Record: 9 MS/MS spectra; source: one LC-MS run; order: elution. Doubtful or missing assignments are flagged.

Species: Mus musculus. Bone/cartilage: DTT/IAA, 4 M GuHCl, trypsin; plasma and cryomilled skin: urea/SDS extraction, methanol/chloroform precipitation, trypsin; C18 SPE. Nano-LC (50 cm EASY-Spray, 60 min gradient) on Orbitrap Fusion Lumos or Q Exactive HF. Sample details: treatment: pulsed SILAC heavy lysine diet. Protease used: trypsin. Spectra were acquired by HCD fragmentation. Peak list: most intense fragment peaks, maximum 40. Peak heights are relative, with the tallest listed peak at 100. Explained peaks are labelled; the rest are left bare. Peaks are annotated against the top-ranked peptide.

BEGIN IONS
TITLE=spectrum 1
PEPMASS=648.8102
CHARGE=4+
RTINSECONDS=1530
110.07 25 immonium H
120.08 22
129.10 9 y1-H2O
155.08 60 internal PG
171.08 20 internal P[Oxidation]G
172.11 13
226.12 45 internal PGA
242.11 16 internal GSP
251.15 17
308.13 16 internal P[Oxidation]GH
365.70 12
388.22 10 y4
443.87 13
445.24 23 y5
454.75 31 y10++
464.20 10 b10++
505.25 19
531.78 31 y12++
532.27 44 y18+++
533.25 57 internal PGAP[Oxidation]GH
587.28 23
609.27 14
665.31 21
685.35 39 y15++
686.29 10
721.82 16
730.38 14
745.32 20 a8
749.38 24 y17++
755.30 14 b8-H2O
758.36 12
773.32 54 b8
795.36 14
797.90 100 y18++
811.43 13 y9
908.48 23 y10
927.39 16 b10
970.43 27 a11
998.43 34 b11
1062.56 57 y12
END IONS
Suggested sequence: GDRGENGSPGAPGAP[Oxidation]GHPGPP[Oxidation]GPVGPSGK (very low, 35%)
Measured neutral mass: 2591.212 Da

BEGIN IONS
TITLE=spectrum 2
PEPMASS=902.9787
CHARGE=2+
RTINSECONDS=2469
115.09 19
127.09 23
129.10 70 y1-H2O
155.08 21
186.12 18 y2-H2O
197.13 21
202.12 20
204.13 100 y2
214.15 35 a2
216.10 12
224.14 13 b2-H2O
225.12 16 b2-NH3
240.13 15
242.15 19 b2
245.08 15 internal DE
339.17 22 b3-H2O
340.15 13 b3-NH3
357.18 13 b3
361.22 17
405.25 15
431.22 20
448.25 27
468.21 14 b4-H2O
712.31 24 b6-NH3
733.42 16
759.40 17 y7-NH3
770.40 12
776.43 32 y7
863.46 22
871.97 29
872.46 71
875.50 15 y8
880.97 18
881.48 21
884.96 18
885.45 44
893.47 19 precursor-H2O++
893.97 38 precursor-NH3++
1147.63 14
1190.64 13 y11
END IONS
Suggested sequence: QLDEKDSLVSQ[Deamidated]LSRGK picked at isotope +1 (low, 45%)
Measured neutral mass: 1803.943 Da (M+1 peak)

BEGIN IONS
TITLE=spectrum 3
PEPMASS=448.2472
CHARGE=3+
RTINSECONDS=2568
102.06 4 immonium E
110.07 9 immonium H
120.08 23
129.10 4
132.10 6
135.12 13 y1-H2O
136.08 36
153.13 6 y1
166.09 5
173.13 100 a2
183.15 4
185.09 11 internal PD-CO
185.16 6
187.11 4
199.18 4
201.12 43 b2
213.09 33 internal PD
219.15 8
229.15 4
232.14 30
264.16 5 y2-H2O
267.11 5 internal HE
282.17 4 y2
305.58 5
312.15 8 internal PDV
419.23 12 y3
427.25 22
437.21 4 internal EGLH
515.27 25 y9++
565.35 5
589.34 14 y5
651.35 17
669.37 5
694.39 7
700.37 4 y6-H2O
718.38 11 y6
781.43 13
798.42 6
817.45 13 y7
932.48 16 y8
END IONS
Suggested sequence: SLLPDVEGLHEK[Label:13C(6)] (high, 99%)
Source protein: Laminin subunit alpha-4 (Lama4, P97927)
Measured neutral mass: 1341.720 Da
Residues whose order the peaks leave open: S1-L2, G8-L9

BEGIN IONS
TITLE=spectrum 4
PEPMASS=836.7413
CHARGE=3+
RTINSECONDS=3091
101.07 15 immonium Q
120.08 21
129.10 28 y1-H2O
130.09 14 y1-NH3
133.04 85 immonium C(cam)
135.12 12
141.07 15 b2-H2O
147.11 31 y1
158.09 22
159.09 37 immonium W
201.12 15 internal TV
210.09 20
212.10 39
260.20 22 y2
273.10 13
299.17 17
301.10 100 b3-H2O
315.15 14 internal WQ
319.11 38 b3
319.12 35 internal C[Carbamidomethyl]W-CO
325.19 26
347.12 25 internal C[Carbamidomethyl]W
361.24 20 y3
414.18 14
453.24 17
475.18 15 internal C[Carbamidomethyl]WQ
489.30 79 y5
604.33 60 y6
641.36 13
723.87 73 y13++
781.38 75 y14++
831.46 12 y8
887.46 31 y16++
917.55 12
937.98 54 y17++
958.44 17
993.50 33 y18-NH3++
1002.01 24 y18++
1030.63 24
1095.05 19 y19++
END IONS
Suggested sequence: GTC[Carbamidomethyl]WQTVIDGRC[Carbamidomethyl]EININ[Deamidated]GATLK picked at isotope +1 (fairly high, 90%)
Source protein: Fibrillin-1 (Fbn1, Q61554)
Measured neutral mass: 2507.202 Da (M+1 peak)
Residues whose order the peaks leave open: G1-C3, V7-I8, G10-I14, N15-I16, G18-A19

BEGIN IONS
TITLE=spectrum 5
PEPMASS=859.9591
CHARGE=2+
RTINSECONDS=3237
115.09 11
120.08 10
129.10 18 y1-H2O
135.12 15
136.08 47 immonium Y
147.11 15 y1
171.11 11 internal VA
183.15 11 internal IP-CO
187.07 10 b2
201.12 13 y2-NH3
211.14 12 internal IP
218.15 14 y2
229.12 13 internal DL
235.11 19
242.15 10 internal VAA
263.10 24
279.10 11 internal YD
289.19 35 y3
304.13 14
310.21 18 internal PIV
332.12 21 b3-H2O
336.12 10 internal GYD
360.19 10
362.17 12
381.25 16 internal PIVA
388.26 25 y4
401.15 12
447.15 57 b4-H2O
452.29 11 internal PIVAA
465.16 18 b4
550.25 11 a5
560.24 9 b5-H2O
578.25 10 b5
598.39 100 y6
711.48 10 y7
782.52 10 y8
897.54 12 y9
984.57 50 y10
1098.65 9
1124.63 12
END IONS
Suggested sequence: EGYDLRSDAIPIVAAK picked at isotope +1 (high, 99%)
Source protein: Nebulin (Neb, A0A571BF58)
Measured neutral mass: 1717.904 Da (M+1 peak)
Residues whose order the peaks leave open: E1-G2, Y3-D4, P11-I12

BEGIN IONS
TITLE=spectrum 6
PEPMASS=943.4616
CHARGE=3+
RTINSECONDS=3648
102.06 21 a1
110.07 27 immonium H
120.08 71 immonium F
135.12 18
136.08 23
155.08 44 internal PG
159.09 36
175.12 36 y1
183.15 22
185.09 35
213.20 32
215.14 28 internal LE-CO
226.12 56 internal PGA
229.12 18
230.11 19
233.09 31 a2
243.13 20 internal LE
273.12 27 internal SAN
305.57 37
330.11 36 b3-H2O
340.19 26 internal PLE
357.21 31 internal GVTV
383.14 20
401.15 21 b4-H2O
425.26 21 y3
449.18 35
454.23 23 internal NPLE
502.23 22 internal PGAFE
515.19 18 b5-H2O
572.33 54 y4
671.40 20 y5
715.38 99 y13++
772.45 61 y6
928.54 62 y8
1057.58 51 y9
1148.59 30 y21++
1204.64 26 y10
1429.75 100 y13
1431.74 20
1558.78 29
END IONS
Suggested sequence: EMSANPLENNGIEPGAFEGVTVFHIR (fairly high, 90%)
Source protein: Asporin (Aspn, Q99MQ4)
Measured neutral mass: 2827.363 Da
Residues whose order the peaks leave open: E1-N5, P6-E13, P14-A16, G19-V20, H24-I25

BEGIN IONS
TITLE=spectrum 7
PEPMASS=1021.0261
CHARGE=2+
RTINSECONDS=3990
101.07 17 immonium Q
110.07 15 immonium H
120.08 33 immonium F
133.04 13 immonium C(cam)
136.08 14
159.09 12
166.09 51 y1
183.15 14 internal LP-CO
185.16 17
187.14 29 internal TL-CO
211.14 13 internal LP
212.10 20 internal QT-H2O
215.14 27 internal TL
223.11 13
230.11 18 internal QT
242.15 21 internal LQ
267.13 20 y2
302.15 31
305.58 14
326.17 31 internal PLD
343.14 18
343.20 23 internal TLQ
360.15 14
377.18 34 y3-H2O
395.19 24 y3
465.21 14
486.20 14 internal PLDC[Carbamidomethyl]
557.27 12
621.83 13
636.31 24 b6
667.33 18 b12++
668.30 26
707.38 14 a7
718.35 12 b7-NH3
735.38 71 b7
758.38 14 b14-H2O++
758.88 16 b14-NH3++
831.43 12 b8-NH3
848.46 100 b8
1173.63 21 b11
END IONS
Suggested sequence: IGVDNHVLPLDC[Carbamidomethyl]VTLQTF (fairly high, 90%)
Source protein: Glycogen debranching enzyme (Agl, F8VPN4)
Measured neutral mass: 2040.038 Da
Residues whose order the peaks leave open: I1-H6, P9-D11, V13-L15

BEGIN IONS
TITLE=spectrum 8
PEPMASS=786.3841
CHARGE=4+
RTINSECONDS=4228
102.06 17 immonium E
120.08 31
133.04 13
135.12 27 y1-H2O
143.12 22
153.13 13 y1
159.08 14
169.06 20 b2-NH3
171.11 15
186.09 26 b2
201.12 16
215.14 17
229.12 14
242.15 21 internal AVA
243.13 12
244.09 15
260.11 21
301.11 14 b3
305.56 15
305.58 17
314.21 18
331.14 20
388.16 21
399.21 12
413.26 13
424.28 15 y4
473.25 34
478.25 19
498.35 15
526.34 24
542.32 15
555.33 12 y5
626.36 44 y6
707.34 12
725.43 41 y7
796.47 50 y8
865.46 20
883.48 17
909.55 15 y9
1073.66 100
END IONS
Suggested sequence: GQDMETEAHQNK[Label:13C(6)]LEEMINELAVAMTAVK[Label:13C(6)] (fairly high, 90%)
Source protein: Transmembrane emp24 domain-containing protein 2 (Tmed2, Q9R0Q3)
Measured neutral mass: 3141.507 Da
Residues whose order the peaks leave open: G1-Q2, M4-E19, T25-V27

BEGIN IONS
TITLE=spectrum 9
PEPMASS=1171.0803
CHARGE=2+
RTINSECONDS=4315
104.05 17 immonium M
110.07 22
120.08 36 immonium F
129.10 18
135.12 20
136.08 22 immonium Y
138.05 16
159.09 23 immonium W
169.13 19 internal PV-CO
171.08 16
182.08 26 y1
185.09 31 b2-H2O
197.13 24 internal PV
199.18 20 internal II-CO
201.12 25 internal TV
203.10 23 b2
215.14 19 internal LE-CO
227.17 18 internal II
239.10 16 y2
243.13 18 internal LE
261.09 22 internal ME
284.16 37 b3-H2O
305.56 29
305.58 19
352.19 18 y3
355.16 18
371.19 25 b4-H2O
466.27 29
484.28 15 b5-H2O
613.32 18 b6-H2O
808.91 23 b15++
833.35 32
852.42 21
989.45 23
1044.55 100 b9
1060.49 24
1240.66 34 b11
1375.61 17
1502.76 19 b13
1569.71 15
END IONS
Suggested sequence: TTVSLEWARPVFDGGMEIIGY (fairly high, 90%)
Source protein: Titin (Ttn, A2ASS6)
Measured neutral mass: 2340.146 Da
Residues whose order the peaks leave open: V3-R9, P10-V11, F12-D13, M16-I18